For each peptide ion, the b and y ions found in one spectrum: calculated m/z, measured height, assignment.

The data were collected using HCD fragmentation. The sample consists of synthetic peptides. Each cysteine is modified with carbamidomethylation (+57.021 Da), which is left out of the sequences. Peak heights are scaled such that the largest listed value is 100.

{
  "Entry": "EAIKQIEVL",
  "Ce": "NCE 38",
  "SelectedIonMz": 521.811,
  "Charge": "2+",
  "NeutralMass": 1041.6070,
  "data": [[132.102, 100, "y1"], [201.087, 33, "b2"], [231.170, 54, "y2"], [314.171, 13, "b3"], [342.208, 4, "b6^2+"], [442.266, 12, "b4"], [570.325, 46, "b5"], [683.409, 28, "b6"], [729.451, 4, "y6"], [812.451, 26, "b7"], [911.520, 2, "b8"]]
}

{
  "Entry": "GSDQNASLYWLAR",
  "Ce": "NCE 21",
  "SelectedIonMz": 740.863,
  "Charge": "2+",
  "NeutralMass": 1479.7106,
  "data": [[145.061, 1, "b2"], [175.119, 15, "y1"], [246.156, 36, "y2"], [260.088, 4, "b3"], [359.240, 39, "y3"], [388.146, 15, "b4"], [502.189, 17, "b5"], [545.319, 57, "y4"], [573.226, 28, "b6"], [611.322, 13, "y10^2+"], [660.258, 5, "b7"], [668.836, 9, "y11^2+"], [708.383, 65, "y5"], [712.352, 3, "y12^2+"], [773.342, 13, "b8"], [821.467, 34, "y6"], [908.499, 100, "y7"], [936.406, 13, "b9"], [979.536, 44, "y8"], [1093.579, 37, "y9"], [1122.485, 9, "b10"], [1221.637, 2, "y10"], [1235.569, 7, "b11"], [1306.606, 5, "b12"]]
}

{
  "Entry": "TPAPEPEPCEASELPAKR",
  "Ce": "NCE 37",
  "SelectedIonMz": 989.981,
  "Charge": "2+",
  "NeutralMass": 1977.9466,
  "data": [[175.119, 18, "y1"], [199.108, 51, "b2"], [270.145, 24, "b3"], [367.198, 9, "b4"], [471.304, 31, "y4"], [496.240, 16, "b5"], [580.790, 4, "y10^2+"], [584.388, 21, "y5"], [629.316, 73, "y11^2+"], [693.838, 2, "y12^2+"], [722.336, 4, "b7"], [742.364, 30, "y13^2+"], [800.462, 17, "y7"], [855.412, 20, "y15^2+"], [871.500, 24, "y8"], [890.930, 4, "y16^2+"], [1000.542, 15, "y9"], [1160.573, 12, "y10"], [1257.626, 100, "y11"], [1386.668, 7, "y12"], [1483.721, 64, "y13"], [1612.764, 6, "y14"], [1709.816, 13, "y15"]]
}

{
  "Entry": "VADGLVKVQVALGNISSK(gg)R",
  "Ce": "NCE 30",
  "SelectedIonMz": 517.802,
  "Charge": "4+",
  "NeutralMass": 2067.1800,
  "data": [[171.113, 29, "b2"], [175.119, 4, "y1"], [286.140, 10, "b3"], [296.164, 4, "y4^2+"], [342.208, 2, "b7^2+"], [343.161, 2, "b4"], [352.706, 4, "y5^2+"], [417.257, 3, "y2"], [438.238, 5, "y7^2+"], [455.771, 8, "b9^2+"], [494.780, 5, "y8^2+"], [504.289, 27, "y3"], [505.306, 9, "b10^2+"], [530.299, 3, "y9^2+"], [540.824, 8, "b11^2+"], [555.314, 4, "b6"], [591.321, 100, "y4"], [704.405, 14, "y5"], [818.448, 13, "y6"], [875.469, 32, "y7"], [910.536, 19, "b9"], [988.553, 9, "y8"], [1009.604, 4, "b10"], [1059.591, 5, "y9"], [1080.641, 8, "b11"]]
}

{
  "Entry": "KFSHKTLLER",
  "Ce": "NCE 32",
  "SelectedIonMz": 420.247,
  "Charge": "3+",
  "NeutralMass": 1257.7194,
  "data": [[175.119, 30, "y1"], [250.634, 2, "b4^2+"], [265.668, 1, "y4^2+"], [276.171, 1, "b2"], [304.162, 11, "y2"], [314.682, 7, "b5^2+"], [365.206, 2, "b6^2+"], [380.240, 5, "y6^2+"], [417.246, 41, "y3"], [421.748, 1, "b7^2+"], [448.769, 31, "y7^2+"], [492.285, 20, "y8^2+"], [500.262, 33, "b4"], [530.330, 55, "y4"], [565.819, 29, "y9^2+"], [628.357, 4, "b5"], [631.377, 100, "y5"], [759.472, 38, "y6"], [896.531, 4, "y7"]]
}

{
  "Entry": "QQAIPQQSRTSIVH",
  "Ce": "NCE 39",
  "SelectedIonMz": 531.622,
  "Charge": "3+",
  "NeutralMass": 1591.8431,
  "data": [[156.077, 100, "y1"], [255.145, 12, "y2"], [257.124, 4, "b2"], [328.162, 3, "b3"], [441.246, 1, "b4"], [528.283, 3, "y9^2+"], [576.810, 15, "y10^2+"], [799.442, 2, "y7"], [927.501, 4, "y8"], [1055.559, 2, "y9"], [1152.612, 4, "y10"]]
}

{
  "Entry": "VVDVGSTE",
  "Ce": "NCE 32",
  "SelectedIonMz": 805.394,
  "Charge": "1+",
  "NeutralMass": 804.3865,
  "data": [[148.060, 4, "y1"], [199.144, 22, "b2"], [249.108, 14, "y2"], [314.171, 100, "b3"], [336.140, 3, "y3"], [393.162, 4, "y4"], [413.239, 7, "b4"], [470.261, 10, "b5"], [492.230, 8, "y5"], [557.293, 3, "b6"], [607.257, 3, "y6"]]
}

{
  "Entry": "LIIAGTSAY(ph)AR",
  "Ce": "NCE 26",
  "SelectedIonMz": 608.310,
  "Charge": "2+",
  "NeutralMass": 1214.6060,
  "data": [[175.119, 2, "y1"], [227.175, 99, "b2"], [246.156, 2, "y2"], [340.259, 39, "b3"], [403.166, 2, "y7^2+"], [411.297, 14, "b4"], [438.684, 4, "y8^2+"], [468.318, 3, "b5"], [489.186, 7, "y3"], [495.226, 41, "y9^2+"], [551.768, 3, "y10^2+"], [560.223, 14, "y4"], [569.366, 3, "b6"], [647.255, 32, "y5"], [748.303, 23, "y6"], [805.324, 100, "y7"], [876.361, 96, "y8"], [989.445, 67, "y9"], [1102.529, 1, "y10"]]
}

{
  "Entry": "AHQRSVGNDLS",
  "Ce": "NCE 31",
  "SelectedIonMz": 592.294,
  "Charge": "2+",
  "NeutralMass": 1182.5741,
  "data": [[110.071, 2, "H immonium"], [209.103, 23, "b2"], [219.134, 3, "y2"], [340.185, 4, "b6^2+"], [425.718, 7, "b8^2+"], [483.231, 100, "b9^2+"], [539.773, 9, "b10^2+"], [556.776, 5, "y10^2+"], [679.363, 5, "b6"], [736.385, 3, "b7"], [847.427, 2, "y8"], [850.428, 3, "b8"], [965.455, 26, "b9"], [975.485, 11, "y9"], [1078.539, 2, "b10"]]
}